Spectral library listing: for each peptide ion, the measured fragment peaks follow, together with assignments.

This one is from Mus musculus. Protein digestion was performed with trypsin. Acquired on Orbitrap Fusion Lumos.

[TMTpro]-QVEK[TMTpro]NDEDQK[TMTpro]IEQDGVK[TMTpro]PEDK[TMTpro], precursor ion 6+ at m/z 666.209
101.071 = 0.09 <Imm-Q>
102.055 = 0.21 <Imm-E>
175.120 = 0.14
199.109 = 0.11
227.069 = 0.06
227.102 = 0.06
230.171 = 0.35
233.182 = 0.07
240.099 = 0.07
244.094 = 0.07
305.216 = 0.82 <cleaved tag>
375.238 = 0.06
388.290 = 0.81
396.727 = 0.35 <y4^2>
433.275 = 0.40 <b1>
434.272 = 0.07
451.322 = 0.29 <y1>
461.307 = 0.14
532.343 = 0.22 <b2>
547.350 = 0.29 <b4^2>
561.373 = 0.07
566.349 = 0.29 <y2>
589.400 = 0.10 <internal GVK[TMTpro]>
593.343 = 0.08
604.863 = 0.20
612.879 = 0.30 <y5^2>
657.356 = 0.09
661.390 = 0.07 <b3>
662.378 = 0.37
663.370 = 0.10 <precursor-NH3^6>
676.403 = 0.07 <internal EK[TMTpro]N>
677.381 = 0.06 <y3-H2O>
690.923 = 0.15 <y7^2>
695.394 = 0.26 <y3>
700.733 = 0.13
704.062 = 0.06
704.409 = 0.13
709.740 = 0.08 <b10^3>
710.065 = 0.58
711.056 = 0.06
726.898 = 0.17
747.757 = 0.11
748.434 = 0.17 <y8^2>
784.412 = 0.28
790.779 = 0.06
792.444 = 0.60 <y4>
812.470 = 0.10 <y9^2>
848.443 = 0.08
856.960 = 0.06
876.995 = 0.06 <y10^2>
890.810 = 0.06
926.464 = 0.06
987.034 = 0.14
1044.531 = 0.07
1069.637 = 0.06
1102.565 = 0.08
1158.595 = 0.08
1159.595 = 0.09
1160.583 = 0.08
1170.589 = 0.30
1175.610 = 0.51
1176.610 = 1.00
1204.595 = 0.06
1205.591 = 0.06
Certainty: 90%